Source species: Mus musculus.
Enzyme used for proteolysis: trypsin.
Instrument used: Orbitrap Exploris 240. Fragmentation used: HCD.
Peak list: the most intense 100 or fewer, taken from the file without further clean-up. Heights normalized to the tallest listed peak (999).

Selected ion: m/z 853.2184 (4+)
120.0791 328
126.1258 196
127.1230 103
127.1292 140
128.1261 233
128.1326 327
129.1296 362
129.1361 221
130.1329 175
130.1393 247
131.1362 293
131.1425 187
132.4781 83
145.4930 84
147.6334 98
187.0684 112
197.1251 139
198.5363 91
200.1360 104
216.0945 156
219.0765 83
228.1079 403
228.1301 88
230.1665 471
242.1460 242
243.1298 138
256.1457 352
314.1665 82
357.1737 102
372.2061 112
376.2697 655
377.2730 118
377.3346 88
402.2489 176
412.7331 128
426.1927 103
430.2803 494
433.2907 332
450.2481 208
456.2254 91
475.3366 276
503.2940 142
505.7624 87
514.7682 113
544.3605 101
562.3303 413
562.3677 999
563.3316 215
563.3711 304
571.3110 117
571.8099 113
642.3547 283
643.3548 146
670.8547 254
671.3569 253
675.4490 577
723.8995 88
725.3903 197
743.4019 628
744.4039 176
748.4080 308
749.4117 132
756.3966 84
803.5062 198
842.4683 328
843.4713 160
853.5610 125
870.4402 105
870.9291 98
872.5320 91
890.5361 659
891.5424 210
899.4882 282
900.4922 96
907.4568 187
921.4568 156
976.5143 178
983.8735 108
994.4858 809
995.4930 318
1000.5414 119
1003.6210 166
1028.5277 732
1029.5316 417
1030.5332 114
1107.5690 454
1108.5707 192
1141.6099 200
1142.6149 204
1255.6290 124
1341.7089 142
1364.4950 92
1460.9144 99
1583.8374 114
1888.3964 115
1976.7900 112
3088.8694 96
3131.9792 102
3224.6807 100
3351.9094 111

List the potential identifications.
[+229.1629]-SIPDTVGELQAIELNLNQNQISQLSVK[+229.1629], 0.99

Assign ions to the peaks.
[(376.27, "y(1)"), (475.34, "y(2)"), (562.37, "y(3)"), (675.45, "y(4)"), (803.51, "y(5)"), (890.54, "y(6)"), (1003.62, "y(7)"), (430.28, "b(2)"), (642.35, "b(4)"), (743.40, "b(5)"), (842.47, "b(6)"), (899.49, "b(7)"), (1028.53, "b(8)"), (1141.61, "b(9)"), (544.36, "y(3)-H2O"), (872.53, "y(6)-H2O"), (725.39, "b(5)-H2O"), (1000.54, "a(8)"), (187.07, "internal GE"), (200.14, "internal LN-CO"), (216.09, "internal SQ"), (228.13, "internal LN"), (242.15, "internal LQ"), (243.13, "internal EL"), (314.17, "internal AIE"), (357.17, "internal ELN"), (230.17, "tag ion"), (126.13, "reporter ion"), (127.12, "reporter ion"), (127.13, "reporter ion"), (128.13, "reporter ion"), (128.13, "reporter ion"), (129.13, "reporter ion"), (129.14, "reporter ion"), (130.13, "reporter ion"), (130.14, "reporter ion"), (131.14, "reporter ion"), (131.14, "reporter ion"), (377.27, "y(1) iso1"), (563.37, "y(3) iso1"), (643.35, "b(4) iso1"), (744.40, "b(5) iso1"), (843.47, "b(6) iso1"), (891.54, "y(6) iso1"), (900.49, "b(7) iso1"), (1029.53, "b(8) iso1"), (1030.53, "b(8) iso2"), (1142.61, "b(9) iso1")]

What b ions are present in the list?
b2, b4, b5, b6, b7, b8 and b9.

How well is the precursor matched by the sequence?
The mass error is -12.5 ppm, as the calculated m/z is 853.2290.